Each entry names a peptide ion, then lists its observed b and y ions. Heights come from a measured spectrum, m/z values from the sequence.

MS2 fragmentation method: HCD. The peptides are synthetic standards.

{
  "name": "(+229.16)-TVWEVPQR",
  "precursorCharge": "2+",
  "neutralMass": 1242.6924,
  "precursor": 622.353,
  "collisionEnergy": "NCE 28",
  "peaks": [[175.119, 41, "y1"], [331.218, 33, "b1"], [400.230, 26, "y3"], [430.286, 32, "b2"], [499.299, 89, "y4"], [616.366, 18, "b3"], [628.341, 10, "y5"], [745.408, 100, "b4"], [814.421, 28, "y6"], [844.477, 64, "b5"], [913.489, 20, "y7"], [1069.588, 13, "b7"]]
}

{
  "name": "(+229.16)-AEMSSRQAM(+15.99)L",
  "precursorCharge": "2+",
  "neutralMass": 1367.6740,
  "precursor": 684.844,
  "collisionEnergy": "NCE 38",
  "peaks": [[132.102, 12, "y1"], [279.137, 21, "y2"], [301.207, 63, "b1"], [350.174, 8, "y3"], [430.250, 91, "b2"], [446.231, 100, "b6²⁺"], [510.261, 33, "b7²⁺"], [545.779, 44, "b8²⁺"], [561.290, 58, "b3"], [619.297, 29, "b9²⁺"], [648.322, 65, "b4"], [735.354, 32, "b5"], [891.456, 12, "b6"], [939.439, 8, "y8"], [1068.481, 7, "y9"]]
}

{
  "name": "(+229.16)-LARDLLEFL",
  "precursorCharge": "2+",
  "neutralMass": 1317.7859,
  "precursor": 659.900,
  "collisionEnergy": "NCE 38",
  "peaks": [[132.102, 10, "y1"], [279.170, 29, "y2"], [343.213, 51, "b4²⁺"], [343.254, 7, "b1"], [399.755, 13, "b5²⁺"], [408.213, 1, "y3"], [414.291, 4, "b2"], [456.297, 19, "b6²⁺"], [520.819, 100, "b7²⁺"], [570.393, 1, "b3"], [594.353, 28, "b8²⁺"], [685.419, 5, "b4"], [798.503, 3, "b5"], [911.588, 5, "b6"], [976.546, 6, "y8"], [1040.630, 14, "b7"], [1187.699, 1, "b8"]]
}

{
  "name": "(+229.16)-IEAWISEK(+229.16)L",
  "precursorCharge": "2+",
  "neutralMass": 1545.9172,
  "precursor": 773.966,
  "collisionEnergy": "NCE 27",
  "peaks": [[343.254, 83, "b1"], [472.297, 74, "b2"], [489.360, 52, "y2"], [543.334, 53, "b3"], [618.402, 15, "y3"], [705.434, 75, "y4"], [708.419, 100, "b8²⁺"], [729.413, 44, "b4"], [818.518, 42, "y5"], [842.497, 48, "b5"], [929.529, 7, "b6"], [1004.598, 28, "y6"], [1058.572, 14, "b7"], [1075.635, 31, "y7"], [1204.677, 31, "y8"]]
}

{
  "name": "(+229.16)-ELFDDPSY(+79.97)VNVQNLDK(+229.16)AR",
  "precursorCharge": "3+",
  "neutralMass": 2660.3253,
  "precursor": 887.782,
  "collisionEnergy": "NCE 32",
  "peaks": [[175.119, 13, "y1"], [246.156, 4, "y2"], [302.211, 50, "y3²⁺"], [359.213, 22, "b1"], [359.724, 4, "y4²⁺"], [416.266, 3, "y5²⁺"], [472.297, 17, "b2"], [473.288, 8, "y6²⁺"], [537.317, 7, "y7²⁺"], [586.851, 7, "y8²⁺"], [603.414, 11, "y3"], [619.365, 9, "b3"], [643.873, 8, "y9²⁺"], [693.407, 7, "y10²⁺"], [718.441, 4, "y4"], [734.392, 31, "b4"], [814.922, 2, "y11²⁺"], [849.419, 100, "b5"], [906.964, 90, "y13²⁺"], [945.568, 6, "y6"], [964.477, 19, "y14²⁺"], [1021.991, 4, "y15²⁺"], [1033.504, 5, "b7"], [1073.626, 7, "y7"], [1095.525, 4, "y16²⁺"], [1152.067, 4, "y17²⁺"], [1172.695, 3, "y8"], [1208.596, 2, "b16²⁺"], [1244.114, 4, "b17²⁺"], [1276.534, 2, "b8"], [1286.738, 5, "y9"], [1375.602, 3, "b9"], [1489.645, 2, "b10"]]
}

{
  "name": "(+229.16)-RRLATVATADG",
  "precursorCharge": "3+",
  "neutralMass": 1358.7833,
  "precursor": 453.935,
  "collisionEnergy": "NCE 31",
  "peaks": [[191.066, 58, "y2"], [262.103, 4, "y3"], [414.274, 3, "b5²⁺"], [463.809, 16, "b6²⁺"], [499.327, 67, "b7²⁺"], [549.851, 100, "b8²⁺"], [585.369, 92, "b9²⁺"], [642.883, 45, "b10²⁺"]]
}

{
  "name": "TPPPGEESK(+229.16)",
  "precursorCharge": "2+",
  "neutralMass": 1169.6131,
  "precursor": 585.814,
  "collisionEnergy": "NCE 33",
  "peaks": [[199.108, 17, "b2"], [296.160, 4, "b3"], [376.276, 2, "y1"], [438.237, 15, "y6²⁺"], [463.308, 4, "y2"], [486.764, 100, "y7²⁺"], [535.290, 27, "y8²⁺"], [592.350, 3, "y3"], [721.393, 1, "y4"], [778.414, 5, "y5"], [875.467, 17, "y6"], [972.520, 31, "y7"]]
}